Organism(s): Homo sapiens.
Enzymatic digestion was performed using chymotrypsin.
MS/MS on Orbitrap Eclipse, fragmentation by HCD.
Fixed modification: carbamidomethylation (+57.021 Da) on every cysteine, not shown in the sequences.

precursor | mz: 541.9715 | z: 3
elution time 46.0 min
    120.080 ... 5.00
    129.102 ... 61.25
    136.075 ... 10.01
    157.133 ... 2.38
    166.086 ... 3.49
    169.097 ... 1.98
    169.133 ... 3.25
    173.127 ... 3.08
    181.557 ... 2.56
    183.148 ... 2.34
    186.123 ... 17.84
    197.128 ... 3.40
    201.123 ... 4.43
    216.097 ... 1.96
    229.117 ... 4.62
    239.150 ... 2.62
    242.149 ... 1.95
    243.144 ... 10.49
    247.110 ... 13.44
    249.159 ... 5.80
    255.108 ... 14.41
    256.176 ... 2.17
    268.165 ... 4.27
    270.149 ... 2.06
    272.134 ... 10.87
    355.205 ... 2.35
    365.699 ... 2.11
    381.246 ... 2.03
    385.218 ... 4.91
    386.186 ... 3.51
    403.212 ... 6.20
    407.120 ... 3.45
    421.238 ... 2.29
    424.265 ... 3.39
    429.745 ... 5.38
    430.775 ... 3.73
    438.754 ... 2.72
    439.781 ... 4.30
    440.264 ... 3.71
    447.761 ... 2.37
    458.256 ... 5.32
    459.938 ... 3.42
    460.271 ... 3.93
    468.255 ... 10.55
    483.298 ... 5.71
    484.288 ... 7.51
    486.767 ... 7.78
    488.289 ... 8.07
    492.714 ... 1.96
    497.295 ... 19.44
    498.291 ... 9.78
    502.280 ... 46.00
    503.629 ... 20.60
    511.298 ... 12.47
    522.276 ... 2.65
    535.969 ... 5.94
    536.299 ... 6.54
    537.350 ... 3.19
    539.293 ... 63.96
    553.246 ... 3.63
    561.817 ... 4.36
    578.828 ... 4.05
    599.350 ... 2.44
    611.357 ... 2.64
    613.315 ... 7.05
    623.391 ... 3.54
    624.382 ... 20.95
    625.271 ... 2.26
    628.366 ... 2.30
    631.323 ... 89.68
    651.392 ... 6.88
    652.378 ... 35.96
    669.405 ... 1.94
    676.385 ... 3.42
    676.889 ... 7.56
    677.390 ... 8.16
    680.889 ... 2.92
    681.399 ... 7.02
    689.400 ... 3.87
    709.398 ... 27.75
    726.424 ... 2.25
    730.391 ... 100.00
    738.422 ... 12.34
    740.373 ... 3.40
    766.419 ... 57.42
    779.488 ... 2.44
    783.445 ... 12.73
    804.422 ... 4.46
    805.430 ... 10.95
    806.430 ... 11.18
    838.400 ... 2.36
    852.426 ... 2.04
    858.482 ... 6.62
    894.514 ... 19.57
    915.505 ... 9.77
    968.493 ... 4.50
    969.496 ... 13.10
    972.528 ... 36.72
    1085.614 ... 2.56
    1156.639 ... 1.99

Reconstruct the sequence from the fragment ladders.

The precursor has m/z 541.9715 and charge 3+, which gives a neutral mass of 1622.893 Da.

The y series is read from the C-terminus and starts from water plus a proton (19.018):
y2 247.110: +228.092 = a gap that could be D + L/I, or E + V, or M + P, or N + N
y3 403.212: +156.102 = R
y4 502.280: +99.068 = V
y5 631.323: +129.043 = E
y6 730.391: +99.068 = V
y7 858.482: +128.091 = K
y8 915.505: +57.023 = G
y9 972.528: +57.023 = G
y10 1085.614: +113.086 = L/I
y11 1156.639: +71.025 = A
From the final y ion to the full peptide (MH+): 467.26 = an open gap

From the N-terminus, the b series, with one proton (1.007) as its origin:
b2 272.134: +271.127 = a gap that could be D + R
b4 468.255: +196.121 = a gap that could be P + V
b5 539.293: +71.038 = A
b6 652.378: +113.085 = L/I
b7 709.398: +57.020 = G
b8 766.419: +57.021 = G
b9 894.514: +128.095 = K

That gives [271.127 Da][196.121 Da]ALGGKVEVR[228.092 Da]; these steps do not settle the rest. Read L as L or I.

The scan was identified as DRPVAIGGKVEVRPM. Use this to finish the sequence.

271.127 = DR (calculated 271.128)
196.121 = PV (calculated 196.121)
228.092 = PM (calculated 228.093)
Its calculated mass is 1622.893 Da, and the precursor gives 1622.893.

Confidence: 0.99
Fragment matches:
247.110: y2
403.212: y3
502.280: y4
631.323: y5
730.391: y6
365.699: y6++
858.482: y7
429.745: y7++
915.505: y8
458.256: y8++
972.528: y9
486.767: y9++
1085.614: y10
1156.639: y11
578.828: y11++
628.366: y12++
676.889: y13++
503.629: y14+++
272.134: b2
468.255: b4
539.293: b5
270.149: b5++
652.378: b6
709.398: b7
355.205: b7++
766.419: b8
894.514: b9
447.761: b9++
497.295: b10++
561.817: b11++
689.400: b13++
386.186: y3-NH3
613.315: y5-H2O
421.238: y7-NH3++
255.108: b2-NH3
438.754: b9-H2O++
488.289: b10-H2O++
680.889: b13-NH3++
440.264: a4
511.298: a5
624.382: a6
681.399: a7
738.422: a8
535.969: p-H2O+++
536.299: p-NH3+++
169.133: int(PV-CO)
186.123: int(GK)
197.128: int(PV)
201.123: int(VE-CO)
229.117: int(VE)
242.149: int(AIG)
243.144: int(GGK)
256.176: int(VR)
268.165: int(PVA)
385.218: int(EVR)
424.265: int(RPVA)
484.288: int(VEVR)
677.390: y13++ 13C